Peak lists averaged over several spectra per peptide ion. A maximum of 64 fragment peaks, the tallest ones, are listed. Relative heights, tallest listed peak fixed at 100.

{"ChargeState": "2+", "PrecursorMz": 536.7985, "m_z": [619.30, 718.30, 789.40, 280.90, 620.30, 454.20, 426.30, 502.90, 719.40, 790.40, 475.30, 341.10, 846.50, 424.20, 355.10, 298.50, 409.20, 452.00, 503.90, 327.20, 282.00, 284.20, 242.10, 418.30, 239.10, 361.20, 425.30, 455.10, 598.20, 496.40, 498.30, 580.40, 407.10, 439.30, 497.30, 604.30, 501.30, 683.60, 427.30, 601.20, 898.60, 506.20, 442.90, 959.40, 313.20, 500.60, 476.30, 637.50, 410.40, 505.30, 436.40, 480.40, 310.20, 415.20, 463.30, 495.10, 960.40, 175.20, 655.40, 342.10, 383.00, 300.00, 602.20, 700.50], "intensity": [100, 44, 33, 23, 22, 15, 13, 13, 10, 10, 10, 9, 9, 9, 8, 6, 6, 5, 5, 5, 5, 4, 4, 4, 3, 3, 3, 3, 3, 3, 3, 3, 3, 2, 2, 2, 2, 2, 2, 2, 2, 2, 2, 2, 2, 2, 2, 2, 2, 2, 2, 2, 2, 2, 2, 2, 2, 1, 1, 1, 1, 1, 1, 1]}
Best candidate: LGIAVSGGGWR
Estimated probability: 99%
Bond coverage: 8 of 10
Protein match: Probable lysophospholipase 2 (plb2, Q9UTH5)
Protein positions: 114-124
Protein's organism: Schizosaccharomyces pombe
Fragment annotation: 284.20: b3; 327.20: a4; 355.10: b4; 361.20: y2; 418.30: y3; 426.30: a5; 454.20: b5; 455.10: b5+i; 475.30: y4; 476.30: y4+i; 580.40: b7-H2O; 598.20: b7; 601.20: y6-H2O; 619.30: y6; 620.30: y6+i; 718.30: y7; 719.40: y7+i; 789.40: y8; 790.40: y8+i; 898.60: b10; 959.40: y10; 960.40: y10+i

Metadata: The origin of the sample is Schizosaccharomyces pombe. For these spectra the fragmentation method was CID. Low-resolution MS/MS; allow 0.5 m/z on fragment masses.